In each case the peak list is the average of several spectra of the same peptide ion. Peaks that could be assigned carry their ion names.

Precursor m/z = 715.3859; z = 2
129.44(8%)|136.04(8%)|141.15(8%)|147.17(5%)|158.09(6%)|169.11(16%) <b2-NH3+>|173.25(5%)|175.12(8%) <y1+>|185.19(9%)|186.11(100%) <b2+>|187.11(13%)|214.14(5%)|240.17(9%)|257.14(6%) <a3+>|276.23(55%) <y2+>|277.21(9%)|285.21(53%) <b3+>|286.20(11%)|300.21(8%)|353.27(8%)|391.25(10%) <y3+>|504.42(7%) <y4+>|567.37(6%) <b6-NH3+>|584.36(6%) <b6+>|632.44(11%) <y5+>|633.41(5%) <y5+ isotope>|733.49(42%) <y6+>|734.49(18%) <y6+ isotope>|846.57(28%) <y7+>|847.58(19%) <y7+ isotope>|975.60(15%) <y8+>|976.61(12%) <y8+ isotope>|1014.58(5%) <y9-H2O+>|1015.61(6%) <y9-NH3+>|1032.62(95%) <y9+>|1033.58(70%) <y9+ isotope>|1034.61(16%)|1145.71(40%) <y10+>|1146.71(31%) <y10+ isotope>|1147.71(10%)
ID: ANVLGEITQIDTR
ID confidence: high
Modified residues: none
Chemical formula: C60H104N18O22
Calculated monoisotopic mass: 1428.7573 Da
Intensity explained: 83%
Bond coverage: 11 of 12
Order not fixed by the main ion series: A1-N2

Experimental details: Derived from Zea mays. These are HCD spectra. Expect fragment mass errors of up to 0.5 m/z.